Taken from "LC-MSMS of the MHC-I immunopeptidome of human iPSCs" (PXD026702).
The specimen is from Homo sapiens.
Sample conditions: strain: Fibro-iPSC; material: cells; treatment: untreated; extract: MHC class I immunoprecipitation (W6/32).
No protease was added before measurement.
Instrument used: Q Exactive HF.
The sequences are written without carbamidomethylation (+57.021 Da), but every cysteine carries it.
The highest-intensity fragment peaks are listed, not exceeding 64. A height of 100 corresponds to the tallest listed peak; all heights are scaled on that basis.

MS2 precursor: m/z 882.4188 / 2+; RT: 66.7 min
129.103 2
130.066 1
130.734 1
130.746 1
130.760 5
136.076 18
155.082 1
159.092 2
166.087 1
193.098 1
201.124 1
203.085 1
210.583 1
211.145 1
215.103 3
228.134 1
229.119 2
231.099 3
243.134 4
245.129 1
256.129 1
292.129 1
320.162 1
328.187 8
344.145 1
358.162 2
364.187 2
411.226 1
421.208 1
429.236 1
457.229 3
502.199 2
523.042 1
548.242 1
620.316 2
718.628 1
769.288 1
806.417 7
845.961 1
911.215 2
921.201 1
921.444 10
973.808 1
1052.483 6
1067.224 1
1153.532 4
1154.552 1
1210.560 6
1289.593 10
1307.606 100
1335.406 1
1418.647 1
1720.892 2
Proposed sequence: VDLEPGTMDSVRSGPFG - 0.99
Calculated monoisotopic mass: 1762.8196 Da; Precursor mass error: +2.0 ppm; Matched intensity: 74%; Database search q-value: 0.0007; Observed mass: 1762.823 Da; Order taken from the database: V1-D2, S10-V11, R12-G14, P15-G17
Labelled peaks:
* 320.16 = y3
* 620.32 = y6
* 806.42 = y8
* 921.44 = y9
* 1052.48 = y10
* 1153.53 = y11
* 1210.56 = y12
* 1307.61 = y13
* 215.10 = b2
* 328.19 = b3
* 457.23 = b4
* 1289.59 = y13-H2O
* 1418.65 = y14-H2O
* 429.24 = a4
* 155.08 = int(PG)
* 201.12 = int(DL-CO)
* 229.12 = int(DL)
* 243.13 = int(LE)
* 245.13 = int(PF)
* 256.13 = int(PGT)
* 358.16 = int(DLE)
* 502.20 = int(PGTMD)